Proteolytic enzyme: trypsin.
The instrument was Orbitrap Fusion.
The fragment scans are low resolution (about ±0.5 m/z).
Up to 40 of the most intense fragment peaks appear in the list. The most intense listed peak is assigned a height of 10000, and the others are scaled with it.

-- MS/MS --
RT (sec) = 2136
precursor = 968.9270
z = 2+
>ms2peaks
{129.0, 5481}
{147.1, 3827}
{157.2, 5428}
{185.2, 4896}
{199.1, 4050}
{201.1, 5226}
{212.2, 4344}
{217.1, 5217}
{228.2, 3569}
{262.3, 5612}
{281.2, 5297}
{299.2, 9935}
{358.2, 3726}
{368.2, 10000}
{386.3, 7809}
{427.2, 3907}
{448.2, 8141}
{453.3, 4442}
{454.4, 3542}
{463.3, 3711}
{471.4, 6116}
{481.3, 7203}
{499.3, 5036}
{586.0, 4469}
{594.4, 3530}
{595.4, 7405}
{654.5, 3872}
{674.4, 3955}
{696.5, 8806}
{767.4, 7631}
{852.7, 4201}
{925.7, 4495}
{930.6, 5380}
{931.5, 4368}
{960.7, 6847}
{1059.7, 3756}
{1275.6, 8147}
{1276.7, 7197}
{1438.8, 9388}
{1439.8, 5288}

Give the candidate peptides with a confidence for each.
SPNSLYSEEYATFGEDK (99%)

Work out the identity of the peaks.
368.2 = b4-H2O; 299.2 = b3; 1438.8 = y12; 696.5 = y6; 1275.6 = y11; 448.2 = y4; 386.3 = b4; 767.4 = y7; 595.4 = y5; 1276.7 = y11 M+1; 471.4 = a5; 262.3 = y2; 157.2 = a2; 930.6 = y8; 281.2 = b3-H2O; 1439.8 = y12 M+1; 499.3 = b5; 185.2 = b2; 925.7 = y16 2+; 147.1 = y1; 1059.7 = y9

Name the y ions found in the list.
y1, y2, y4, y5, y6, y7, y8, y9, y11, y12 and y16.